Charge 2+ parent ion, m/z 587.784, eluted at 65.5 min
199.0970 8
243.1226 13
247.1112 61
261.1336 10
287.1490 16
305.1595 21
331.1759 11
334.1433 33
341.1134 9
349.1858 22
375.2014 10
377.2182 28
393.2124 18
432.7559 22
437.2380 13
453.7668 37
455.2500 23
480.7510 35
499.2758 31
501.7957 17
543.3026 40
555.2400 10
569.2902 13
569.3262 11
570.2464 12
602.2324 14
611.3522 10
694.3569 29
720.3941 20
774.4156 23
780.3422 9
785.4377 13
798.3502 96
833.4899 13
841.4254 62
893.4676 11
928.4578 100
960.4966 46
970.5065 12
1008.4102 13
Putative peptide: KTFP(+15.99)GFFSPM - favoured
Fragment matches: b8 928.4578 | y7 798.3502 | b7 841.4254 | y2 247.1112 | y3 334.1433 | b6 694.3569 | b3 377.2182 | y7-H2O 780.3422

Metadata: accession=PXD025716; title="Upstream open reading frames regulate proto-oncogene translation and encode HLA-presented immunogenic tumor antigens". Sample origin: Homo sapiens. Conditions of this sample: material: CD34-enriched hematopoietic progenitor cells from mobilized blood; clinical group: benign (no hematological malignancy); extract: HLA class I peptides (W6/32 immunoaffinity); method: nano-LC-MS/MS, Orbitrap Fusion Lumos, CID, positive. The workflow contained no protease digestion step. Tandem mass spectra were obtained by CID.